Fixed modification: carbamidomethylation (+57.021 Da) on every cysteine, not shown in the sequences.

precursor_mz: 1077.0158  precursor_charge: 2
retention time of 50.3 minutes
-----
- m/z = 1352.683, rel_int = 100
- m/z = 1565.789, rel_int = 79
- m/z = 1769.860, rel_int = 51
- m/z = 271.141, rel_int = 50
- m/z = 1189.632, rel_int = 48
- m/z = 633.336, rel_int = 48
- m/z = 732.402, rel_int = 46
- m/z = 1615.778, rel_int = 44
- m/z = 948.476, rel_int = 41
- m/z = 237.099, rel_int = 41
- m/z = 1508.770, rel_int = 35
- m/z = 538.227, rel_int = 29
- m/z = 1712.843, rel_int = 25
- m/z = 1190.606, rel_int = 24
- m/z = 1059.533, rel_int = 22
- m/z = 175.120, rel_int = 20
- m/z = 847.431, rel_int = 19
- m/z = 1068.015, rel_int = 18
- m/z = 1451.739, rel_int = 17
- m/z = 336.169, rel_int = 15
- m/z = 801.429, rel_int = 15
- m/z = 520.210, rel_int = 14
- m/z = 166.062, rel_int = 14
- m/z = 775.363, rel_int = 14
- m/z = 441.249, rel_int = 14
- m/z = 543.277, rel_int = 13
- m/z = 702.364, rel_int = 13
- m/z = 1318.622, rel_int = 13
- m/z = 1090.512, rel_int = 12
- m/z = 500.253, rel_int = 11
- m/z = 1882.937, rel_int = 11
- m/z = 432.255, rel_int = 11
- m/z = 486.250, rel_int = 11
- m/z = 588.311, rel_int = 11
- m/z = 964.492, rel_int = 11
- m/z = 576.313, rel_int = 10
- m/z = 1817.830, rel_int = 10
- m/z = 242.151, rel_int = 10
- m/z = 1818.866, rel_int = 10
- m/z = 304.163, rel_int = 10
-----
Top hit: (fo)-HAVSDPSILDSLDLNEDER
Probability: 0.85
Competing matches: another sequence or form - 0.15
Chemical formula: C89H141N25O37
Calculated mass: 2151.9920 Da
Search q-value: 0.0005
Protein: Eukaryotic translation initiation factor 2 subunit 1 (EIF2S1, P05198)
Taxon: Homo sapiens
Precursor neutral mass: 2152.017 Da
Identified fragments:
-----
- m/z = 1352.683, rel_int = 100, id = none
- m/z = 1565.789, rel_int = 79, id = none
- m/z = 1769.860, rel_int = 51, id = none
- m/z = 271.141, rel_int = 50, id = none
- m/z = 1189.632, rel_int = 48, id = none
- m/z = 633.336, rel_int = 48, id = none
- m/z = 732.402, rel_int = 46, id = none
- m/z = 1615.778, rel_int = 44, id = y14
- m/z = 948.476, rel_int = 41, id = b9
- m/z = 237.099, rel_int = 41, id = b2
- m/z = 1508.770, rel_int = 35, id = none
- m/z = 538.227, rel_int = 29, id = b5
- m/z = 1712.843, rel_int = 25, id = none
- m/z = 1190.606, rel_int = 24, id = none
- m/z = 1059.533, rel_int = 22, id = none
- m/z = 175.120, rel_int = 20, id = y1
- m/z = 847.431, rel_int = 19, id = none
- m/z = 1068.015, rel_int = 18, id = prec-18(2+)
- m/z = 1451.739, rel_int = 17, id = none
- m/z = 336.169, rel_int = 15, id = b3
- m/z = 801.429, rel_int = 15, id = none
- m/z = 520.210, rel_int = 14, id = none
- m/z = 166.062, rel_int = 14, id = b1
- m/z = 775.363, rel_int = 14, id = y6
- m/z = 441.249, rel_int = 14, id = none
- m/z = 543.277, rel_int = 13, id = none
- m/z = 702.364, rel_int = 13, id = none
- m/z = 1318.622, rel_int = 13, id = y11
- m/z = 1090.512, rel_int = 12, id = y9
- m/z = 500.253, rel_int = 11, id = none
- m/z = 1882.937, rel_int = 11, id = none
- m/z = 432.255, rel_int = 11, id = none
- m/z = 486.250, rel_int = 11, id = none
- m/z = 588.311, rel_int = 11, id = none
- m/z = 964.492, rel_int = 11, id = none
- m/z = 576.313, rel_int = 10, id = none
- m/z = 1817.830, rel_int = 10, id = y16
- m/z = 242.151, rel_int = 10, id = none
- m/z = 1818.866, rel_int = 10, id = none
- m/z = 304.163, rel_int = 10, id = y2
-----

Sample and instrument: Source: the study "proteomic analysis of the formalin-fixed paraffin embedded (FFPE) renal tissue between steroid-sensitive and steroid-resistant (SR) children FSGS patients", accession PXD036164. Species: Homo sapiens. Recorded for this sample: material: kidney biopsy, formalin-fixed paraffin-embedded; clinical group: focal segmental glomerulosclerosis (children). Peptides were produced with trypsin as the protease. Run on Q Exactive HF, fragmented with HCD.